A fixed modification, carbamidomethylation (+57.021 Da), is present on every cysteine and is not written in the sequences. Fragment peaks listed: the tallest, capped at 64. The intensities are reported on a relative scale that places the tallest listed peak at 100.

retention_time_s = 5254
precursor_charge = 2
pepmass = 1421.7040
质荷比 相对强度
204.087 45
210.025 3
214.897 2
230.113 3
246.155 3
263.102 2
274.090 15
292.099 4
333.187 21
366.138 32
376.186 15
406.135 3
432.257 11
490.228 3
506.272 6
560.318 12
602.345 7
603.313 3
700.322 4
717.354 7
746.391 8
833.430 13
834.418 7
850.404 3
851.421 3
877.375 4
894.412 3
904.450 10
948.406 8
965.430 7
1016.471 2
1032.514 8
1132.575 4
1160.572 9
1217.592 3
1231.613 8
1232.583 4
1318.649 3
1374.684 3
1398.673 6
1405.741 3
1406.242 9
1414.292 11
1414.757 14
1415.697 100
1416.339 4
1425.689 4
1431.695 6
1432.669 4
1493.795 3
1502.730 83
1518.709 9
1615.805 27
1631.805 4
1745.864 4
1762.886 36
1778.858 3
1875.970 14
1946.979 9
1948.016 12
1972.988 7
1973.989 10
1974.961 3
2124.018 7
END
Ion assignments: nothing assigned
Peptide: none found

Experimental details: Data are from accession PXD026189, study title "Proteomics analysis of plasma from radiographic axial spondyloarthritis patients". Sampled organism(s): Homo sapiens. Experimental condition: material: depleted plasma; treatment: adalimumab; clinical group: axial spondyloarthritis, non-responder. The digesting enzyme was trypsin. The mass spectrometer was Q Exactive HF.